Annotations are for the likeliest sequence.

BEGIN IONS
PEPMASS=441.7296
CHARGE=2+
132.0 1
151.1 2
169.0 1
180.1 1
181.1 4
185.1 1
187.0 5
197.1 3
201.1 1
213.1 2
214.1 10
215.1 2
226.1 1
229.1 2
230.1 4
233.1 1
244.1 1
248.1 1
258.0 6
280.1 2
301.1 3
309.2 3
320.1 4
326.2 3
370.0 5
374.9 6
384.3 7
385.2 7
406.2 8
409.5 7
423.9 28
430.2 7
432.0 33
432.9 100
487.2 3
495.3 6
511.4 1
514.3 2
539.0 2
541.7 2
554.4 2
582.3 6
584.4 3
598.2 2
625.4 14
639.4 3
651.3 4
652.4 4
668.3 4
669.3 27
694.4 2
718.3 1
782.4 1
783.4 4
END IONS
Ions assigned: [(181.1, "y1"), (197.1, "b2-NH3"), (214.1, "b2"), (301.1, "b3"), (309.2, "y2"), (432.9, "precursor-H2O(2+)"), (495.3, "y3"), (582.3, "y4"), (651.3, "y5-H2O"), (652.4, "y5-NH3"), (669.3, "y5"), (783.4, "y6")]
Likeliest peptide: VNSSWQR[+6.0201]
Est. probability: 99%
Modified residues: a heavy SILAC label on R7; Formula: C31[13C]6H57N13O12; Error: -0.5 ppm; Explained intensity: 47%; Bond coverage: 6 of 6; Protein match: Pyridoxal phosphate homeostasis protein (PLPBP, O94903); Organism: Homo sapiens; Observed mass: 881.445 Da

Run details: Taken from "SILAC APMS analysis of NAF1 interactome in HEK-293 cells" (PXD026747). The sample originates from Homo sapiens. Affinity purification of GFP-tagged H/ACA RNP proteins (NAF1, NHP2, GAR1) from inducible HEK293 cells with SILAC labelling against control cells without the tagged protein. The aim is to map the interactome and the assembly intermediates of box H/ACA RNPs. Sample details: strain: Flp-In T-REx 293; material: cells; time: 3 h induction. The enzyme used for digestion was trypsin. Which instrument? LTQ Orbitrap Elite. MS2 resolution: low (0.5 m/z tolerance).